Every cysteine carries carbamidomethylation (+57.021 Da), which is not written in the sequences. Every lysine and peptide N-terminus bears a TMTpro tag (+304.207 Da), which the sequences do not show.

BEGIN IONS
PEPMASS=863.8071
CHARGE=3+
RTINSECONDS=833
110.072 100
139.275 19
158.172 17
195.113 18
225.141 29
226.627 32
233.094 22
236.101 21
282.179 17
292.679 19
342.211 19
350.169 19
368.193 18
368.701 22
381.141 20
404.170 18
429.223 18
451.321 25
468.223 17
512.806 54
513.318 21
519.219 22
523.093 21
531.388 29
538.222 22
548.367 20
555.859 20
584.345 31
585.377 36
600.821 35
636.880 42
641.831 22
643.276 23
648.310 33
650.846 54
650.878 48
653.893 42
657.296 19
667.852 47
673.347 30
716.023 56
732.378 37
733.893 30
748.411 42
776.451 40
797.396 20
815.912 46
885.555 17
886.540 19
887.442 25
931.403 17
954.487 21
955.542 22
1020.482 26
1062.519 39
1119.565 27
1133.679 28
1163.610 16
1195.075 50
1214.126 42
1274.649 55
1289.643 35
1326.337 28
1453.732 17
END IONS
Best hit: LLALDGHLYAVGGECLLSVER, fairly high, 90%
Modifications: only the fixed ones | Formula: C109[13C]7H190N28[15N]2O34S | Calculated monoisotopic mass: 2588.3957 Da | Error: +1.5 ppm | Explained intensity: 15% | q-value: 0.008 | From protein: Kelch repeat and BTB domain-containing protein 11 (KBTBD11, O94819) | Protein positions: 407-427
Fragment annotation: imm(H) (110.072) | b7 2+ (512.806) | b9 2+ (650.878) | y9 (1062.519) | y12 (1289.643)

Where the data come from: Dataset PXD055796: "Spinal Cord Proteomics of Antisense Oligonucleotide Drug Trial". The sample was taken from Homo sapiens. Sample conditions: run type: fraction series; material: spinal cord tissue; extract: high-pH reversed-phase peptide fraction; fraction: 05. Protein digestion was performed with trypsin. Mass spectrometer: Orbitrap Astral. Fragmentation method: HCD.